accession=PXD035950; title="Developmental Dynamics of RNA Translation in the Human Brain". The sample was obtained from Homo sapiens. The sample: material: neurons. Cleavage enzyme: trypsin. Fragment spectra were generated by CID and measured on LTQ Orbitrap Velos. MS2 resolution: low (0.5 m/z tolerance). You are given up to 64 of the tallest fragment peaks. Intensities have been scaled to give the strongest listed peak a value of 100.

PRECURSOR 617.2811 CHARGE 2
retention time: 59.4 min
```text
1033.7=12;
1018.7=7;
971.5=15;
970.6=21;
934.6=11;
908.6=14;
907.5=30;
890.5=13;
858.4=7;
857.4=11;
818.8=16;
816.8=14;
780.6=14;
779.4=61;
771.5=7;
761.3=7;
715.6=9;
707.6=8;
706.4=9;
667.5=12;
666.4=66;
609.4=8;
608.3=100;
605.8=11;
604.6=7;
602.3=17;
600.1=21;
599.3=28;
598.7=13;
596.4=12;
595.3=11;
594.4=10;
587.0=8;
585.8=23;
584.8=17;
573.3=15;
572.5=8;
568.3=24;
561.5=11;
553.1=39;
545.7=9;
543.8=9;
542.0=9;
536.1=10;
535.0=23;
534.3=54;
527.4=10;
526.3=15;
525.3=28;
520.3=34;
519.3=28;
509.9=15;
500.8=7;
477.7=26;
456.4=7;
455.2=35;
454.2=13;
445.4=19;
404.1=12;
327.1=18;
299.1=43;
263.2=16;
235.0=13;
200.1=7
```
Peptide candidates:
1. YYQLFDNDR (99%)
Modified residues: none | Formula: C56H76N14O18 | Calculated monoisotopic mass: 1232.5462 Da | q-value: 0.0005
Ion assignments: 299.1 a2 | 327.1 b2 | 404.1 y3 | 454.2 y7^2 | 455.2 b3 | 456.4 b3+i | 519.3 y4 | 568.3 b4 | 608.3 p-H2O^2 | 666.4 y5 | 667.5 y5+i | 761.3 y6-H2O | 779.4 y6 | 780.6 y6+i | 907.5 y7 | 908.6 y7+i